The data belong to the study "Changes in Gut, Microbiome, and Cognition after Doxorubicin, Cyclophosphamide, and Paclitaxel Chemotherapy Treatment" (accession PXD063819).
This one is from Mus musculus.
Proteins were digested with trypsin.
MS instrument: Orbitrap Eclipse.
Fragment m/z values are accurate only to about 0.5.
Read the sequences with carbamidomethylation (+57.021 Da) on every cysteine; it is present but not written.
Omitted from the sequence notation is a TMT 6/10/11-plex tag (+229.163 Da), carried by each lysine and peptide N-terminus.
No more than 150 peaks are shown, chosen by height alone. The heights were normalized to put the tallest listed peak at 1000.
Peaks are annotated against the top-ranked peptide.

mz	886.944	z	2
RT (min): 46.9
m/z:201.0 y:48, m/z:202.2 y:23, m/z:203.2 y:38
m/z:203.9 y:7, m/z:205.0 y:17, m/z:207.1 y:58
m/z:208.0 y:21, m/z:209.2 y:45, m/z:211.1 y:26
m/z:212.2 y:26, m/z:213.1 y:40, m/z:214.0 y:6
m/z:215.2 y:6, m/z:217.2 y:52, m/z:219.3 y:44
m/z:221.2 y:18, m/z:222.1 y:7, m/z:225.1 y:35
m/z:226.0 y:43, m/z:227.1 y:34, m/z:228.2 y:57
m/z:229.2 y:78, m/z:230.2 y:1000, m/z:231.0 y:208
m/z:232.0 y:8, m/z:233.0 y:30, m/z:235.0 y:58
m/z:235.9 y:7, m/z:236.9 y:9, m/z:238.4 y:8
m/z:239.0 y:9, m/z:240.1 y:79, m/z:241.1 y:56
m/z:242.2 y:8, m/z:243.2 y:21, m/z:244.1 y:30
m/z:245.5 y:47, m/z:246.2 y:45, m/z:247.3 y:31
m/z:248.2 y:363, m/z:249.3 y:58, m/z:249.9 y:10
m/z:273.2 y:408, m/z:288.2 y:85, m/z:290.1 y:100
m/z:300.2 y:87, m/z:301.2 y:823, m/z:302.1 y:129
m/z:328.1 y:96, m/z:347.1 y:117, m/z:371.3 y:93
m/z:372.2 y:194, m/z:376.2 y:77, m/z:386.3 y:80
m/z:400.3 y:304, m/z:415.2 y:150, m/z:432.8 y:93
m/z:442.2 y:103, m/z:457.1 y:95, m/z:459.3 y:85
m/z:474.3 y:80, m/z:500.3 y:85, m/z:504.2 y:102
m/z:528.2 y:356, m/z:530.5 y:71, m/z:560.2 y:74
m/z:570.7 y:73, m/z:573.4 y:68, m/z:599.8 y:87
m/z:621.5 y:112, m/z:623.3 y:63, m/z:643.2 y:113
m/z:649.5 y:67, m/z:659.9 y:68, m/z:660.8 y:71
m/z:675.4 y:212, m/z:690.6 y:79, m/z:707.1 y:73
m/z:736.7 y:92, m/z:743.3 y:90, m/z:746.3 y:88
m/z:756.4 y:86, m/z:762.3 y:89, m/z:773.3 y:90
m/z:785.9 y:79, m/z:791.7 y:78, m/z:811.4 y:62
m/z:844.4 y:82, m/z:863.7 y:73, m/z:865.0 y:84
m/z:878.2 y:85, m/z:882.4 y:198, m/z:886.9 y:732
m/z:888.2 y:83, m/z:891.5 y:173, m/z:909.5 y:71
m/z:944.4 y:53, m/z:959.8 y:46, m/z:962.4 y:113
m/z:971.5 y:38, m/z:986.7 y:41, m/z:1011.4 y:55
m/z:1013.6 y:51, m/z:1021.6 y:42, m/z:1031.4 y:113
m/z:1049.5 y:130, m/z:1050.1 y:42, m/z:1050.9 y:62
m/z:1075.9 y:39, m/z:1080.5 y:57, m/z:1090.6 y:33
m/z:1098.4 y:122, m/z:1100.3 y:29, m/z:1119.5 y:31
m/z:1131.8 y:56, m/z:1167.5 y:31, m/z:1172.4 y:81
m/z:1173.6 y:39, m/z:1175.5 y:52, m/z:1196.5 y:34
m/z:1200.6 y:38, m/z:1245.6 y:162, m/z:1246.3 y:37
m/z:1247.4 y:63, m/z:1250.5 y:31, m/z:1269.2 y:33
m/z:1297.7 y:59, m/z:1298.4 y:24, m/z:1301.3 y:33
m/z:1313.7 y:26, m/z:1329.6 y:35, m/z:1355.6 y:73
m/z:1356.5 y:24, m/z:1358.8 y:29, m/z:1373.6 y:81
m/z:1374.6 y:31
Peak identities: 290.1 is y2, 811.4 is y6, 882.4 is y7, 1011.4 is y8, 1098.4 is y9, 1245.6 is y10, 1373.6 is y11, 301.2 is b1, 400.3 is b2, 528.2 is b3, 675.4 is b4, 762.3 is b5, 891.5 is b6, 962.4 is b7, 1049.5 is b8, 1196.5 is b9, 1297.7 is b10, 459.3 is y3-NH3, 1080.5 is y9-H2O, 1355.6 is y11-H2O, 944.4 is b7-H2O, 1031.4 is b8-H2O, 273.2 is a1, 372.2 is a2, 500.3 is a3, 878.2 is prec-H2O(2+), 1374.6 is y11 isotope
Putative peptide: AVQFSEASFTWDR (confidence 0.99)
Theoretical neutral mass: 1771.8732 Da
Bonds covered: 11 of 12
Observed mass: 1771.873 Da